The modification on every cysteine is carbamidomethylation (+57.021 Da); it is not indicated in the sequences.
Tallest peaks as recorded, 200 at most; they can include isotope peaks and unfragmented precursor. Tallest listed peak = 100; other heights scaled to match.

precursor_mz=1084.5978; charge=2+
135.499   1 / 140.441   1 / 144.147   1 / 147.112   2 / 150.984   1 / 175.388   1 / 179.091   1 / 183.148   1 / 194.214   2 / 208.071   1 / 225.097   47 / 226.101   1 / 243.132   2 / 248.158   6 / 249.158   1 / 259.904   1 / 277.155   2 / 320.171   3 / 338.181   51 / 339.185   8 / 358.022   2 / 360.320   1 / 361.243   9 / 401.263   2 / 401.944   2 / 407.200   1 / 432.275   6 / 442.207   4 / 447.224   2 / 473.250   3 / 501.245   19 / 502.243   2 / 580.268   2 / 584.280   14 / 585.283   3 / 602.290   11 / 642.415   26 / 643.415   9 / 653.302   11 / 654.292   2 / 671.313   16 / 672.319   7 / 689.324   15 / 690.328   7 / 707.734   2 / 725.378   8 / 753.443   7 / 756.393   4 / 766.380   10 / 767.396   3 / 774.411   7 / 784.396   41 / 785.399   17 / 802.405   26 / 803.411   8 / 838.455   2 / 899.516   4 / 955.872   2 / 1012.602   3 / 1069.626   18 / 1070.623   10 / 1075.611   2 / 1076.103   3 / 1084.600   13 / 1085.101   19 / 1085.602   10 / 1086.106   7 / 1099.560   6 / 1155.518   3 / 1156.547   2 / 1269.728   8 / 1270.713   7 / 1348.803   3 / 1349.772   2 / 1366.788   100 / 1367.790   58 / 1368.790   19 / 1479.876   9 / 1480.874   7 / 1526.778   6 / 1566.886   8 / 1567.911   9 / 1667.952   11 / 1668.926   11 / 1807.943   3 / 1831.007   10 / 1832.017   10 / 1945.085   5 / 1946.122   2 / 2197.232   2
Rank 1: SHLYTSLPSLGLEQPLALTK, probability 99%
Modifications: none
Precursor error: -3.6 ppm
Backbone bonds with an ion: 15 of 19
Source protein: Transcription cofactor vestigial-like protein 4 (VGLL4, Q14135)
Position in protein: 118-137
Taxon: Homo sapiens
Residues whose order the peaks leave open: S1-H2, S9-L10, E13-Q14, P15-L16
Assigned peaks: y1 147.112; y2 248.158; y3 361.243; y4 432.275; y6 642.415; y8 899.516; y9 1012.602; y10 1069.626; y12 1269.728; y13 1366.788; y14 1479.876; y15 1566.886; y16 1667.952; y17 1831.007; b2 225.097; b3 338.181; b4 501.245; b5 602.290; b6 689.324; b7 802.405; b10 1099.560; b14 1526.778; b17 1807.943; y7-NH3 753.443; y13-NH3 1349.772; b3-H2O 320.171; b5-H2O 584.280; b6-H2O 671.313; b7-H2O 784.396; a4 473.250; a7 774.411; parent^2 1084.600; int. LE 243.132; int. LY-CO 249.158; int. LY 277.155; b2 isotope 226.101; b3 isotope 339.185; b5-H2O isotope 585.283; y6 isotope 643.415; b6-H2O isotope 672.319; b6 isotope 690.328; b7-H2O isotope 785.399; b7 isotope 803.411; y10 isotope 1070.623; parent^2 isotope 1085.101; parent^2 2nd isotope 1085.602; parent^2 3rd isotope 1086.106; y13 isotope 1367.790; y13 2nd isotope 1368.790; y14 isotope 1480.874; y17 isotope 1832.017

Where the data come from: Sample from Homo sapiens. Method used for fragmentation: HCD.